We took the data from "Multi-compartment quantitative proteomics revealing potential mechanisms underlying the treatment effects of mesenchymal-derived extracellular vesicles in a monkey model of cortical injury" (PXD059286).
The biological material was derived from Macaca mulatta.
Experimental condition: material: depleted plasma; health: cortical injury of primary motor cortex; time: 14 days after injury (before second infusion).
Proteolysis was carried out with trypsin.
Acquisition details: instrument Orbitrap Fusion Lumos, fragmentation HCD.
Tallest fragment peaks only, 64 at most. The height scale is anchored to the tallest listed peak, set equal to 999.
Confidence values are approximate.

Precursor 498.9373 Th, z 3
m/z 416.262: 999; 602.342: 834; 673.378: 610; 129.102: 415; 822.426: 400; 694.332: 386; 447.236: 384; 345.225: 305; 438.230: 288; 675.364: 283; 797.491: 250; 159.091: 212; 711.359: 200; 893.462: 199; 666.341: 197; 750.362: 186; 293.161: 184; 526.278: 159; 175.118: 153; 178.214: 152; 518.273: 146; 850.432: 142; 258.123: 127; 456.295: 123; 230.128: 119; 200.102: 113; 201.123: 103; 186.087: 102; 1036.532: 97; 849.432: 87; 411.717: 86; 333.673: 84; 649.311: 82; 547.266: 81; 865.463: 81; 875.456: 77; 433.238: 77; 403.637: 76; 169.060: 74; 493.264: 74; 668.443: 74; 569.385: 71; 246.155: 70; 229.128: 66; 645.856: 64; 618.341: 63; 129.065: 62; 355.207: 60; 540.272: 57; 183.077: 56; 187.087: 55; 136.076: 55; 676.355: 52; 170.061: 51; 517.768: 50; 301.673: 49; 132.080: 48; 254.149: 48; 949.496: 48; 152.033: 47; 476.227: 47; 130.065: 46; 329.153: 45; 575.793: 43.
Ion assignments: y4 (416.262), y5 (602.342), y6 (673.378), b7 (822.426), b6 (694.332), b8++ (447.236), y3 (345.225), b8-H2O++ (438.230), imm. W (159.091), b8 (893.462), a6 (666.341), y5-NH3++ (293.161), y1 (175.118), internal AW (258.123), internal AW-CO (230.128), b7++ (411.717), b5 (547.266), a8 (865.463), b8-H2O (875.456), precursor-NH3+++ (493.264), y2 (246.155), y2-NH3 (229.128), y11++ (645.856), b9++ (540.272), b2-H2O (187.087), y5++ (301.673), b4 (476.227), b10++ (575.793)
Possible identities:
#1 FGDRAFKAWAVAR	0.99
PTMs: none; Formula: C70H103N21O16; Monoisotopic mass: 1493.7892 Da; Precursor error: +0.6 ppm; Share of listed intensity explained: 62%; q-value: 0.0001
Further peaks fit a co-eluting peptide: GQGTLSVVTMYHAK/3 at m/z 497.93, with b2 (186.087), y3 (355.207), y4 (518.273), y5 (649.311), y6 (750.362), y7 (849.432)